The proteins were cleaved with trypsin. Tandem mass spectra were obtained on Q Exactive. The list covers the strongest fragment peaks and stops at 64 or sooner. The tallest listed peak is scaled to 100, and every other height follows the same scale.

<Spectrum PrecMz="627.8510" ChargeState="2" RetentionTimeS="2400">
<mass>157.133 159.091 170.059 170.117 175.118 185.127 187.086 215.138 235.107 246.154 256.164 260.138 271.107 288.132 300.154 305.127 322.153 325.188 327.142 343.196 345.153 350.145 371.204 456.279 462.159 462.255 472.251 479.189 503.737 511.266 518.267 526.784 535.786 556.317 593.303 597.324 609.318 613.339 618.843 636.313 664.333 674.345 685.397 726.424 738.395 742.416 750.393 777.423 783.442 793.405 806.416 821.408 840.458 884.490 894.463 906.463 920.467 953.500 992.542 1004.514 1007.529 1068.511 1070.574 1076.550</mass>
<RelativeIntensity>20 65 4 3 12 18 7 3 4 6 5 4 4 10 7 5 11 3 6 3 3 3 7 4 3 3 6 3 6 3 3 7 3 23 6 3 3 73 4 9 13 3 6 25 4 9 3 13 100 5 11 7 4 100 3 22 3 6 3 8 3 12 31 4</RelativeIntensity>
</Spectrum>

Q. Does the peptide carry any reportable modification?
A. Nope.

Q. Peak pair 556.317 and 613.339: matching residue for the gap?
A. The gap amounts to 57.022; the matching residue is glycine (G) at residue mass 57.021.

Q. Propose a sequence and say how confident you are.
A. ALWTGLGPNVAR (99%)

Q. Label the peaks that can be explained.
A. 157.133 a2, 159.091 imm(W), 175.118 y1, 185.127 b2, 246.154 y2, 260.138 internal WT-CO, 288.132 internal WT, 325.188 internal GLGP, 327.142 internal WTG-H2O, 345.153 internal WTG, 371.204 b3, 472.251 b4, 511.266 b5-H2O, 526.784 y10-H2O++, 535.786 y10++, 556.317 y5, 613.339 y6, 618.843 precursor-H2O++, 726.424 y7, 783.442 y8, 884.490 y9, 1070.574 y10
Further peaks fit a co-eluting peptide: WYEIASFPSR (2+, m/z 628.31): 350.145 b2, 479.189 b3, 593.303 y5, 664.333 y6, 777.423 y7, 906.463 y8